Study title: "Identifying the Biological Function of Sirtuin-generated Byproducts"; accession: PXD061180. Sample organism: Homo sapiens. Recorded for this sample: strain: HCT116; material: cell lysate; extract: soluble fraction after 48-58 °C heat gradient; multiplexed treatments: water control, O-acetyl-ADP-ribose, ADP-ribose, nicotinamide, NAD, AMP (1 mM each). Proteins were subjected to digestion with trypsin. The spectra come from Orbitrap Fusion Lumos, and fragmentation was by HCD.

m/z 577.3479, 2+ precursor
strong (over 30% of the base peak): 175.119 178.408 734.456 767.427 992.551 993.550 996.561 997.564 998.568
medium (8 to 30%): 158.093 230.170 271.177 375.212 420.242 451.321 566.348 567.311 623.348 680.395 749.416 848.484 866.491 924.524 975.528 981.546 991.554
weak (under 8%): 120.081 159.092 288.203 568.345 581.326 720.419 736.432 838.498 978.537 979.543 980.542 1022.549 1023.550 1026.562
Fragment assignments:
  734.456 y(6)+
  175.119 y(1)+
  767.427 b(4)+
  680.395 b(3)+
  866.491 b(5)+
  749.416 b(4)-H2O+
  420.242 b(1)+
  567.311 b(2)+
  271.177 y(2)-NH3+
  848.484 b(5)-H2O+
  158.093 y(1)-NH3+
  568.345 p-H2O++
  288.203 y(2)+
  120.081 immonium F
  838.498 a(5)+
Matches:
1. [+304.2071]-DFISVLR (99%)
Modified residues: a TMTpro tag on the N-terminus
Precursor mass error: -1.3 ppm
Explained intensity: 35%
Cleavages seen: 6 of 6
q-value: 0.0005
From protein: RRP15-like protein (RRP15, Q9Y3B9)
Residues: 209-215
Species: Homo sapiens